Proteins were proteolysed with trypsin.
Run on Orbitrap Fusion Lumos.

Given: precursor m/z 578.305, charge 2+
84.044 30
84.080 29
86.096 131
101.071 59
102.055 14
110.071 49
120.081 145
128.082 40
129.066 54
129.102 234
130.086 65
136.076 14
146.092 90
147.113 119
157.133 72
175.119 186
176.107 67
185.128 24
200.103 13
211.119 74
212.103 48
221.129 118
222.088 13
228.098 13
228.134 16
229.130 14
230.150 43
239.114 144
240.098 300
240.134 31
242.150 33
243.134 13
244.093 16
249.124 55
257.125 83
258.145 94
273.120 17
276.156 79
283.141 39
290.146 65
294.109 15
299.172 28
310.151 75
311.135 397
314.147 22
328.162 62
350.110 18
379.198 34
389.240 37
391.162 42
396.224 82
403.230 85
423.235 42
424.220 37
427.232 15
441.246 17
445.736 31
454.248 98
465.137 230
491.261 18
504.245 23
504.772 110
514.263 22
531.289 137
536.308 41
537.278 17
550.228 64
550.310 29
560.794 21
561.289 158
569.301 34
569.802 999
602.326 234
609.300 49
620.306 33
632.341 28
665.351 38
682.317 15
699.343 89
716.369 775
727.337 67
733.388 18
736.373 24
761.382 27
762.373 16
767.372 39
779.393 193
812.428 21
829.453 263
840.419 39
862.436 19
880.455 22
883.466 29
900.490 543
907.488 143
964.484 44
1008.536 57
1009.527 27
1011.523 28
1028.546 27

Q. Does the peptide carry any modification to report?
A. The answer is no.

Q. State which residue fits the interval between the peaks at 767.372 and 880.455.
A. The two peaks differ by 113.083; this matches leucine or isoleucine (L/I), residue mass 113.084.

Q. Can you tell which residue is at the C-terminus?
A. K, that is, lysine.

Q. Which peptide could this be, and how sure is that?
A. FTKNEFIEK
Probability correct: 0.99

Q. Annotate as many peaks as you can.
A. y1 +K at 147.113, y2 +E at 276.156, y3 +I at 389.240, y4 +F at 536.308, y5 +E at 665.351, y6 +N at 779.393, y7 +K at 907.488, y7++ at 454.248, y8 +T at 1008.536, y8++ at 504.772, b2 +FT at 249.124, b4 +KN at 491.261, b5 +E at 620.306, b6 +F at 767.372, b7 +I at 880.455, y1-H2O at 129.102, y1-NH3 at 130.086, y2-H2O at 258.145, y6-H2O at 761.382, y6-NH3 at 762.373, y7-NH3++ at 445.736, a2 at 221.129, precursor-H2O++ at 569.301, int(NEF) at 391.162, int(NEFI) at 504.245, imm E-H2O at 84.044, imm K-NH3 at 84.080, imm L/I at 86.096, imm E at 102.055, imm F at 120.081
Likely also present: QQAINAQIDR, charge 2, m/z 578.81; its peaks: y1 at 175.119, b2 at 257.125, y2 at 290.146, b3 at 328.162, y3 at 403.230, b4 at 441.246, y4 at 531.289, y5 at 602.326, y6 at 716.369, y7 at 829.453, y8 at 900.490, y9 at 1028.546